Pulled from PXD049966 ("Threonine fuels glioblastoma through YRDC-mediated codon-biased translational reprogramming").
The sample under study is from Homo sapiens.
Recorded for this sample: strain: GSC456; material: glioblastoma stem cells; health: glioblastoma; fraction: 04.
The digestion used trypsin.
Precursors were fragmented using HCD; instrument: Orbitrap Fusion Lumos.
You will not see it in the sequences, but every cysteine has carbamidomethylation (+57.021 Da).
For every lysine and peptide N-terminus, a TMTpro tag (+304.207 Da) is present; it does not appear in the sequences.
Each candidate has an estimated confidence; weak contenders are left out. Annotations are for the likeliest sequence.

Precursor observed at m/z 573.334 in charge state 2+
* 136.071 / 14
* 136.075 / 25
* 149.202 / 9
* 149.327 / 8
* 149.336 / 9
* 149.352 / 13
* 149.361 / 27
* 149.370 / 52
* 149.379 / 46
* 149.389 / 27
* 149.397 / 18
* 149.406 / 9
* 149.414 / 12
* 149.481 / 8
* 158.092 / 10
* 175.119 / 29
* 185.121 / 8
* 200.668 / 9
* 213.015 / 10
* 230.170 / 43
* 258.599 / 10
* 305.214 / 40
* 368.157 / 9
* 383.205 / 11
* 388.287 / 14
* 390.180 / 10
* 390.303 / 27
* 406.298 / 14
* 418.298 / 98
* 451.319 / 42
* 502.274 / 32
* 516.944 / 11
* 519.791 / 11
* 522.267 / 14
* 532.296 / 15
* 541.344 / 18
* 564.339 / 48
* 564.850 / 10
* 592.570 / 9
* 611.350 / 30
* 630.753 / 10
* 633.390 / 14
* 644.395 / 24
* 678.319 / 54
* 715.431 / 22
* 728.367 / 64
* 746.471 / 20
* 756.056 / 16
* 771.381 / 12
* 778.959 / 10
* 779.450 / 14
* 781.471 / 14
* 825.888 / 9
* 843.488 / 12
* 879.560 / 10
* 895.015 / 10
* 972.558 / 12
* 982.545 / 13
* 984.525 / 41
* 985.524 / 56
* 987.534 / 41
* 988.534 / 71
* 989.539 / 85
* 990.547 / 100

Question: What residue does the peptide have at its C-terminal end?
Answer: R = arginine.

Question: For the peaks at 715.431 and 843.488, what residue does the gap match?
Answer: Gap of 128.057 observed, consistent with residue mass 128.059 for glutamine (Q).

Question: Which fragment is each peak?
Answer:
- y1-17, 158.09
- y1, 175.12
- tag ion, 305.21
- a1, 390.30
- b1, 418.30
- y4, 502.27
- b3, 644.40
- b4, 715.43
- y6, 728.37
- b5, 843.49

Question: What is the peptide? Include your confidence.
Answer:
  LPEAQQR | probable, 85%

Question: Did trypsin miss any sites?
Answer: None were missed.